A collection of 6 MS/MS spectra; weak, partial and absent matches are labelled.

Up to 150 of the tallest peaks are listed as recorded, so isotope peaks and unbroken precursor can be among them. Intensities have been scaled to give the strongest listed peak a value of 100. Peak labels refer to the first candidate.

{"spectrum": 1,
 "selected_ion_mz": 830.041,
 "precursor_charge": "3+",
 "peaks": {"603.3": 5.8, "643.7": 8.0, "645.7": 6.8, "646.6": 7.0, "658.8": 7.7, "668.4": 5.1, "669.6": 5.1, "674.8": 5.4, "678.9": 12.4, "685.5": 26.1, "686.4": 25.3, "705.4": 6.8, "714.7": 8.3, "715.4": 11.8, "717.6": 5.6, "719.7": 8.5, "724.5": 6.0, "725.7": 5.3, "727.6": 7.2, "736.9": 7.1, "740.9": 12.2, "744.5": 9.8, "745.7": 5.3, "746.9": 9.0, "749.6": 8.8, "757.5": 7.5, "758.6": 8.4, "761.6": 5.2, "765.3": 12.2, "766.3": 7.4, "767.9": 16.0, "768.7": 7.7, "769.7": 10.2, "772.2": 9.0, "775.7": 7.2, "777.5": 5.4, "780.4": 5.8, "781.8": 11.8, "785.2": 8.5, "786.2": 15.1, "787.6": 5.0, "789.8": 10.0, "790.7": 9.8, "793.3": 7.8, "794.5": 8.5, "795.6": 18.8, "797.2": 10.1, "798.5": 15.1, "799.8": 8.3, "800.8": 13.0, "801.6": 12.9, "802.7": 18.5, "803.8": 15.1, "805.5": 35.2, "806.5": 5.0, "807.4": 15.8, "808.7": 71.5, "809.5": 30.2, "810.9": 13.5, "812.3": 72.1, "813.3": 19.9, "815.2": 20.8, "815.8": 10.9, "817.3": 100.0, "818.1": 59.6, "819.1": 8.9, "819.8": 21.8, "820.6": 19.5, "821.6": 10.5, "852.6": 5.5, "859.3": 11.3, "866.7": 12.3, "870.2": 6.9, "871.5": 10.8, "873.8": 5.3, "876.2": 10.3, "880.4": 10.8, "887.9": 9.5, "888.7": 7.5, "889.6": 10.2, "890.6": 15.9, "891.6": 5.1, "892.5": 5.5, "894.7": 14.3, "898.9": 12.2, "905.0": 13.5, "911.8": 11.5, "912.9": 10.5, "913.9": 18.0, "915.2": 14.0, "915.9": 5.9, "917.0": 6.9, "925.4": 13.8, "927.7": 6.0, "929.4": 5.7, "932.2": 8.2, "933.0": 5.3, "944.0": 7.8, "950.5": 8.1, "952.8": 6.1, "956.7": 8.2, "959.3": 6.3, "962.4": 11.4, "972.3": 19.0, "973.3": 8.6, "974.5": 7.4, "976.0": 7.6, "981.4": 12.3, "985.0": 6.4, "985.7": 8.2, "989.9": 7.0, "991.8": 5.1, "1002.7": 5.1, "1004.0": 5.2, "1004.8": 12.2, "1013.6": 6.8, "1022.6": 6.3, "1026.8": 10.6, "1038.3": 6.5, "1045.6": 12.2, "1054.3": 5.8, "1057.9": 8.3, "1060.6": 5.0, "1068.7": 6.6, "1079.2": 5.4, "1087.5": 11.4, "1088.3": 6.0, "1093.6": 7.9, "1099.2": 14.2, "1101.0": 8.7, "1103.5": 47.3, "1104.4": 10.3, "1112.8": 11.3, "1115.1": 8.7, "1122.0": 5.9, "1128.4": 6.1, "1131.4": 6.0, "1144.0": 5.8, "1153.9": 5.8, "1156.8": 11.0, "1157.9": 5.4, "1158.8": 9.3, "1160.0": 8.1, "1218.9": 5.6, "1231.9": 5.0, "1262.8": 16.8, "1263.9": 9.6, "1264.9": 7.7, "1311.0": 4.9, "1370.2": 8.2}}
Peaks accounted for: none made
Proposed sequence: unknown

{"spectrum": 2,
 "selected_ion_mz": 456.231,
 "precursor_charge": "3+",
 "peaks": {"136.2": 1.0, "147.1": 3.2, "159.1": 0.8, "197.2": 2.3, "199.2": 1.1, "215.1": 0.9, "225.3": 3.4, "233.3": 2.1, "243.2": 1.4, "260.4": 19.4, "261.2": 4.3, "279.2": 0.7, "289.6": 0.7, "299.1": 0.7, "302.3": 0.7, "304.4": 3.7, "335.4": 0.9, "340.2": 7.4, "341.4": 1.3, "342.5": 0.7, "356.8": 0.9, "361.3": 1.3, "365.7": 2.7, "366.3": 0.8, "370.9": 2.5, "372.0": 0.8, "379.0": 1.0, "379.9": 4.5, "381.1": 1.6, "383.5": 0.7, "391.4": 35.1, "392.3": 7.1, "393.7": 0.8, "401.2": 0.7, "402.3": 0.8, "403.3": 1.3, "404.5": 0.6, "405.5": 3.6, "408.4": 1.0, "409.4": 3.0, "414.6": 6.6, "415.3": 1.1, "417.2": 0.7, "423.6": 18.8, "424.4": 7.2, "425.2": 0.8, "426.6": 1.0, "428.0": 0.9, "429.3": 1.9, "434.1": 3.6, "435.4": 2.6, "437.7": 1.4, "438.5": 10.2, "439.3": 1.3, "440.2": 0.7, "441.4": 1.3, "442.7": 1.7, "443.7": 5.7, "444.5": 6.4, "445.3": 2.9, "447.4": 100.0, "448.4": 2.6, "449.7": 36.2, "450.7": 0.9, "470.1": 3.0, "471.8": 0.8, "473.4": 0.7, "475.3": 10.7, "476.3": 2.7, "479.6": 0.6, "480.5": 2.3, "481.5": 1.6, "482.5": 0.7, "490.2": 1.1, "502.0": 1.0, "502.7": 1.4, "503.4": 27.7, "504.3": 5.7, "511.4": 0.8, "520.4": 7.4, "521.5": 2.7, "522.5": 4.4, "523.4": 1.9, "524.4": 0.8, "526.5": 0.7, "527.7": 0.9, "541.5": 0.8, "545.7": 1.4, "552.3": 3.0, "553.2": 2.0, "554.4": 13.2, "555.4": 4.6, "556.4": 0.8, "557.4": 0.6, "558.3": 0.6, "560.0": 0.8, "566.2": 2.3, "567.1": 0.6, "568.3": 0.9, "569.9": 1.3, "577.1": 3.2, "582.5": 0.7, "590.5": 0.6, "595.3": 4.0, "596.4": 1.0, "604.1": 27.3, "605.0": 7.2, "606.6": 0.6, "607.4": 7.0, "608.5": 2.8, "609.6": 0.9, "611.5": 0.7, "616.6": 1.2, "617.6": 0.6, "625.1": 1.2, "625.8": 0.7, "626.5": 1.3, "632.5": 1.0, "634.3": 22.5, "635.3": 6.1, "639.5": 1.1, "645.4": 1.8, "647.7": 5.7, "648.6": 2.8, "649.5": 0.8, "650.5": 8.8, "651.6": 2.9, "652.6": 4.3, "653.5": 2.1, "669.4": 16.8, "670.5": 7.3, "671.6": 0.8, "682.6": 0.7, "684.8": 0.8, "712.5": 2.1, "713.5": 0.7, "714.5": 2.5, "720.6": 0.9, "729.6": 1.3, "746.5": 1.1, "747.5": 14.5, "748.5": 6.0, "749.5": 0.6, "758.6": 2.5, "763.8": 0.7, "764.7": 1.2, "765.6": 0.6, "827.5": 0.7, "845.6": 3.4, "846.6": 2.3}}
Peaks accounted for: none made
Proposed sequence: unidentified

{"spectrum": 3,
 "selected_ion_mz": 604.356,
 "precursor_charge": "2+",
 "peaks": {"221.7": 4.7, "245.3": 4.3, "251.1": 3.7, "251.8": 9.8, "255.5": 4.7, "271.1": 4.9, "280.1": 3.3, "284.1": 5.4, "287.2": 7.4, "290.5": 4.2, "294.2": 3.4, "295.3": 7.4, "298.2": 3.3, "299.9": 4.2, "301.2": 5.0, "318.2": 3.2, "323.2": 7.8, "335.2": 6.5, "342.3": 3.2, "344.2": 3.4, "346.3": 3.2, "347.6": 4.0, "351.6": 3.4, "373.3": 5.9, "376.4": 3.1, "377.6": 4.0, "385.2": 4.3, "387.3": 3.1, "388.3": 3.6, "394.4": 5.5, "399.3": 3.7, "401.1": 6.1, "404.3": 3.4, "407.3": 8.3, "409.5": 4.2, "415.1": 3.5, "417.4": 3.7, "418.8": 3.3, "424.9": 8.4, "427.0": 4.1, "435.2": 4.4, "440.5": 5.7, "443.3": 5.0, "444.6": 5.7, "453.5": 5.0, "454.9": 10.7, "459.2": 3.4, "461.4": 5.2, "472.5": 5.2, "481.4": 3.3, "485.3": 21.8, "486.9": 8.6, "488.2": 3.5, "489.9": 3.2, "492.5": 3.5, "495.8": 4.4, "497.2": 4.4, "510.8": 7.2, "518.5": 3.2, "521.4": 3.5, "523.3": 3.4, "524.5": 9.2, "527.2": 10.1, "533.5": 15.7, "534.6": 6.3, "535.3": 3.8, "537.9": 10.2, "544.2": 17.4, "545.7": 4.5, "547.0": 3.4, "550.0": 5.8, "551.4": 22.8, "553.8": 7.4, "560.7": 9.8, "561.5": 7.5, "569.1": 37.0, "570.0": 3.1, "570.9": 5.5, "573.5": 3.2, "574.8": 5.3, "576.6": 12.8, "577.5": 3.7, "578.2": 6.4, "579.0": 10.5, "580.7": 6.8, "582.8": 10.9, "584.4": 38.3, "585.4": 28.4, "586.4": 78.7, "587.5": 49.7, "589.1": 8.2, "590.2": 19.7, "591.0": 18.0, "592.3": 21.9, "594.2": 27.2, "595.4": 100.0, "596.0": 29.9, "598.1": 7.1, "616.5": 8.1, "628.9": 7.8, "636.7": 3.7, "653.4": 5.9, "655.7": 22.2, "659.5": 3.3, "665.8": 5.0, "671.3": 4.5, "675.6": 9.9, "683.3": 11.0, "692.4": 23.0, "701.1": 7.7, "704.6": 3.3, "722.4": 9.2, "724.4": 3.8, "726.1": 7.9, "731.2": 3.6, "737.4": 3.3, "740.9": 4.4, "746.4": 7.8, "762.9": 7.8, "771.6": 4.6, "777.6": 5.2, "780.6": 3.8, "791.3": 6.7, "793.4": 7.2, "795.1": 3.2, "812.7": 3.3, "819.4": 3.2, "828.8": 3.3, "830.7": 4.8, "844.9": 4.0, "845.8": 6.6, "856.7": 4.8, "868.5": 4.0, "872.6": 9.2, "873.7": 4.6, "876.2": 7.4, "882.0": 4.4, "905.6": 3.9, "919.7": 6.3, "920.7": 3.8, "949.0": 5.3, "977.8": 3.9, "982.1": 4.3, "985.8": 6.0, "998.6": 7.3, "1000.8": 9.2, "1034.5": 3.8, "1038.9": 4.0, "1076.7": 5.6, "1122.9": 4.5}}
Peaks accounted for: none made
Proposed sequence: none found

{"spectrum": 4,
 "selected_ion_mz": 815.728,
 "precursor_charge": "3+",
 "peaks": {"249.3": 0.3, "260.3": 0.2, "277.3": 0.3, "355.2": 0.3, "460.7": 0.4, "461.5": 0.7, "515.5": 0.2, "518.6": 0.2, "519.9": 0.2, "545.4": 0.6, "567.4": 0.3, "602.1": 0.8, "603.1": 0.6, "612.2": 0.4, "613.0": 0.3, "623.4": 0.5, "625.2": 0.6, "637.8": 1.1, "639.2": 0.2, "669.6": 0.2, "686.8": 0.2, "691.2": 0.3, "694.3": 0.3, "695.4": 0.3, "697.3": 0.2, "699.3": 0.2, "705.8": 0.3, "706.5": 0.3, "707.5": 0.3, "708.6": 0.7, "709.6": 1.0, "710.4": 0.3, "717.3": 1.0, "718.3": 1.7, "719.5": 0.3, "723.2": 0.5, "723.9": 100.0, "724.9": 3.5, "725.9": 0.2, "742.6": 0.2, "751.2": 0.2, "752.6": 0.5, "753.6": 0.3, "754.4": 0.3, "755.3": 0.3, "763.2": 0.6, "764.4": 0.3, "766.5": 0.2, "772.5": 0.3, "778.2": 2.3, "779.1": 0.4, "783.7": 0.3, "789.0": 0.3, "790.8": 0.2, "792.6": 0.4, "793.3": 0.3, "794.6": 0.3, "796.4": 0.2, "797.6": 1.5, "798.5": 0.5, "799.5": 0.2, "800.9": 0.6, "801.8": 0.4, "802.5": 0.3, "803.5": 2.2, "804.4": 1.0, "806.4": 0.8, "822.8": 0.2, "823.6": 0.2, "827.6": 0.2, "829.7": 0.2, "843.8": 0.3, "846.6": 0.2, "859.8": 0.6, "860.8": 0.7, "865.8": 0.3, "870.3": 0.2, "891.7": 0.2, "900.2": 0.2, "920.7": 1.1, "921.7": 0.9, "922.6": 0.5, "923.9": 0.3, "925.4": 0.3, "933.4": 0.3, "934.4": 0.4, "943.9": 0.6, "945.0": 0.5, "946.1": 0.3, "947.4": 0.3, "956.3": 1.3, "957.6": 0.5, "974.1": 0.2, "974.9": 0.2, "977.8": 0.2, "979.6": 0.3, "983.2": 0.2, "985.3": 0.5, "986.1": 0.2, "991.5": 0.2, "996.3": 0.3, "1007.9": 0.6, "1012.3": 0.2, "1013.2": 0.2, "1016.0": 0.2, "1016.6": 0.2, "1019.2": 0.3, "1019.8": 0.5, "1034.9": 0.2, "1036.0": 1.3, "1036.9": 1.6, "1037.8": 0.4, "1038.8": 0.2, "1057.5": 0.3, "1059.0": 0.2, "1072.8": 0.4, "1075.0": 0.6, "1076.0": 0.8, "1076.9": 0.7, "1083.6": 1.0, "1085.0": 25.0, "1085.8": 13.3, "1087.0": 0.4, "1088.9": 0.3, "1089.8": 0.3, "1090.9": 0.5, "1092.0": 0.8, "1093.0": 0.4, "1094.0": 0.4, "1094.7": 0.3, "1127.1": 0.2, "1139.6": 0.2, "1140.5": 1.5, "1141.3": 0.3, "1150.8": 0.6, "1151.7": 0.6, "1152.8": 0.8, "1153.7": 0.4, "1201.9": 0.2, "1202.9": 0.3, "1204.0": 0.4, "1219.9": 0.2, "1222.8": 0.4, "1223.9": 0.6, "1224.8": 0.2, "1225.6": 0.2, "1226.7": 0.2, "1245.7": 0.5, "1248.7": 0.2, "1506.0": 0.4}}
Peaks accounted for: none made
Proposed sequence: none found

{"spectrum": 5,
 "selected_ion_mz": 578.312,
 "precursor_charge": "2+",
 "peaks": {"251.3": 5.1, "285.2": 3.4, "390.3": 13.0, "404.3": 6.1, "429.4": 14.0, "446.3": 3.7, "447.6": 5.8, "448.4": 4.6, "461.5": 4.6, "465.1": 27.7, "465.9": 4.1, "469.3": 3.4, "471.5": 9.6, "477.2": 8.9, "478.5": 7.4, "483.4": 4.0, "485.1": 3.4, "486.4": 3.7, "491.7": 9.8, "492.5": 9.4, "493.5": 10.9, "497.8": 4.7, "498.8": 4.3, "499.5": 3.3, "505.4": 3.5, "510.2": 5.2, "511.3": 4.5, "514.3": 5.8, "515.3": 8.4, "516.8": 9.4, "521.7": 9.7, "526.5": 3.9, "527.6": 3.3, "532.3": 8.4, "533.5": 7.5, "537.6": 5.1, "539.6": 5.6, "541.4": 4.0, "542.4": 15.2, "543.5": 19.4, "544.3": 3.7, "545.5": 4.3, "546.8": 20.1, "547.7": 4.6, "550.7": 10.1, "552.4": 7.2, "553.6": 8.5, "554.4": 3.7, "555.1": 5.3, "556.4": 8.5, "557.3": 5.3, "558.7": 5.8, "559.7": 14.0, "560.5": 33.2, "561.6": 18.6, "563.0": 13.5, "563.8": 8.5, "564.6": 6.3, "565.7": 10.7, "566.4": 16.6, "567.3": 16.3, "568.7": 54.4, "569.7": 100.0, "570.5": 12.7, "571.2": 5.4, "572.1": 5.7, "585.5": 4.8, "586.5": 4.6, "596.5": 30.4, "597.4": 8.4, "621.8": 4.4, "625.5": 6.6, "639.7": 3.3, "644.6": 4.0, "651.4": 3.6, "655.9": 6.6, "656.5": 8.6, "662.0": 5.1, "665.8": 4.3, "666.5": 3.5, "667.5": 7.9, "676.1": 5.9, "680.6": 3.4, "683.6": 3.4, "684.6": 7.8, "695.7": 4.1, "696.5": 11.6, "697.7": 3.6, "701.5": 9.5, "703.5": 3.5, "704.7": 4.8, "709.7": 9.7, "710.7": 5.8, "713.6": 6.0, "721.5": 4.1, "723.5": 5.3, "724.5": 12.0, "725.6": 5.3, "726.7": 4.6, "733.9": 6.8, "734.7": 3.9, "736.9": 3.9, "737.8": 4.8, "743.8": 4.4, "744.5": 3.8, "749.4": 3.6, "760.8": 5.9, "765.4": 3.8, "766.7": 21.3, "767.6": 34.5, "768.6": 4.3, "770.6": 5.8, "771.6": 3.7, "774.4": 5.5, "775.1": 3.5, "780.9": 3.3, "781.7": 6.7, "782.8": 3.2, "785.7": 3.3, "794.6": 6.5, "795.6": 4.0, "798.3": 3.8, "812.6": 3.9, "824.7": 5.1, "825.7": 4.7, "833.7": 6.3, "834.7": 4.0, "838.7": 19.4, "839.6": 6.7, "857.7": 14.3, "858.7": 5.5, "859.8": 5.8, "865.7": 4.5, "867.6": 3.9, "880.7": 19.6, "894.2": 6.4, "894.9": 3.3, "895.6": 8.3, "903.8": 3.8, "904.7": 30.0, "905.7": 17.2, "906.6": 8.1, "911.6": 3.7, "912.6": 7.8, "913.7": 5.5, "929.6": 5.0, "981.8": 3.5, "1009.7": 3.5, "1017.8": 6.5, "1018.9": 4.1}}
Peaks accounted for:
499.5  y5
596.5  y6 +P
667.5  y7 +A
724.5  y8 +G
781.7  y9 +G
838.7  y10 +G
493.5  y11^2 +F
560.5  b7
912.6  b11
1009.7  b12 +P
471.5  b6-H2O
542.4  b7-H2O
569.7  p-H2O^2
597.4  y6 isotope
725.6  y8 isotope
782.8  y9 isotope
839.6  y10 isotope
913.7  b11 isotope
Proposed sequence: LGFGGGAPPGTPK
Estimated probability: 0.95
Other contenders: none
Molecular formula: C53H82N14O15
Share of listed intensity explained: 23%
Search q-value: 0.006

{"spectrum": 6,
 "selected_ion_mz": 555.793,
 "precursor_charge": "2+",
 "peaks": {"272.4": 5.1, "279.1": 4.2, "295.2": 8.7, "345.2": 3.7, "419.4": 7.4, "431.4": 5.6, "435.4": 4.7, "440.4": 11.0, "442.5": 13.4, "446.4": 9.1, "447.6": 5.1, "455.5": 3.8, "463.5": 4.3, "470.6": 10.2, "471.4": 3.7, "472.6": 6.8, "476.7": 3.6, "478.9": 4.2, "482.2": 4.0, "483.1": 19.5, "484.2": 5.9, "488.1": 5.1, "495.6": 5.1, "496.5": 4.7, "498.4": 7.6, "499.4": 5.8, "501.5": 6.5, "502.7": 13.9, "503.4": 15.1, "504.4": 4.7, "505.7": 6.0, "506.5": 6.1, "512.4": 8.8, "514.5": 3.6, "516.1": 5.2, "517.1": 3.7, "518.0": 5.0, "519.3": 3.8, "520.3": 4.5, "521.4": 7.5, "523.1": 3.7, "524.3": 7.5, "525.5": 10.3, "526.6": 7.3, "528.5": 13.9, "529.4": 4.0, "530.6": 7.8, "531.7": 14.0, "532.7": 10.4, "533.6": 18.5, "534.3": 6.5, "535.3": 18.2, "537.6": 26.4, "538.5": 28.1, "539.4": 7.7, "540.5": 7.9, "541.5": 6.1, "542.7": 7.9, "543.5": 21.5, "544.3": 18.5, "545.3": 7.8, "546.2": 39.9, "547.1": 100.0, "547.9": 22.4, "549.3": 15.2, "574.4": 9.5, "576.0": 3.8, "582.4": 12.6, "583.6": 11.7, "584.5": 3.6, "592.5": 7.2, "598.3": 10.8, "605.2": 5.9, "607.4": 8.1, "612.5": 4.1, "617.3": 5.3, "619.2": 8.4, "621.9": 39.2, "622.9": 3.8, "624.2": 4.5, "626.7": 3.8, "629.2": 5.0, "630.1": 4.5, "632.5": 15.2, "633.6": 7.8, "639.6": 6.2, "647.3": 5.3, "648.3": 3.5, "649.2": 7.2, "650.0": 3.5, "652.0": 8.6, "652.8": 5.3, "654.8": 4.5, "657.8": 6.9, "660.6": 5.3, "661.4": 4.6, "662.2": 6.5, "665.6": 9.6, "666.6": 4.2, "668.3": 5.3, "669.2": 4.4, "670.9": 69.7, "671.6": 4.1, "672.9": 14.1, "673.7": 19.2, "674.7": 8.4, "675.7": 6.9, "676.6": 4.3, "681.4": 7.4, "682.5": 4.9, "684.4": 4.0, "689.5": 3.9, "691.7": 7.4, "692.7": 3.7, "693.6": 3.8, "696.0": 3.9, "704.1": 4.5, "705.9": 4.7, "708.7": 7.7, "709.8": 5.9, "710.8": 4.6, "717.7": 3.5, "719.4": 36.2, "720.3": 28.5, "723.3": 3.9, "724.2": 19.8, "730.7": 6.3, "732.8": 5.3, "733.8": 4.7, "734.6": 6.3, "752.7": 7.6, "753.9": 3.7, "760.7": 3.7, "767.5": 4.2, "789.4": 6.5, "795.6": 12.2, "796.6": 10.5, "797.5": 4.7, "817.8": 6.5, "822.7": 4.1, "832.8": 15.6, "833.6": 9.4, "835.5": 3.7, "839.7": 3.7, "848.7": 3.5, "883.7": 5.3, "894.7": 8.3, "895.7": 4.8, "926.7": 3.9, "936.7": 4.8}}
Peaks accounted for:
446.4  y4
632.5  y6 +SV
719.4  y7 +S
832.8  y8 +L
665.6  b6
547.1  p-H2O^2
633.6  y6 isotope
666.6  b6 isotope
833.6  y8 isotope
Proposed sequence: YDLSSVTVAR
Estimated probability: 0.80
Other contenders: none

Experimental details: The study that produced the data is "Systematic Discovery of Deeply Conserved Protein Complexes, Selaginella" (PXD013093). The sample material stems from Selaginella moellendorffii. Proteolysis: trypsin. Source instrument: Orbitrap Fusion Lumos. Fragment tolerance: 0.5 m/z.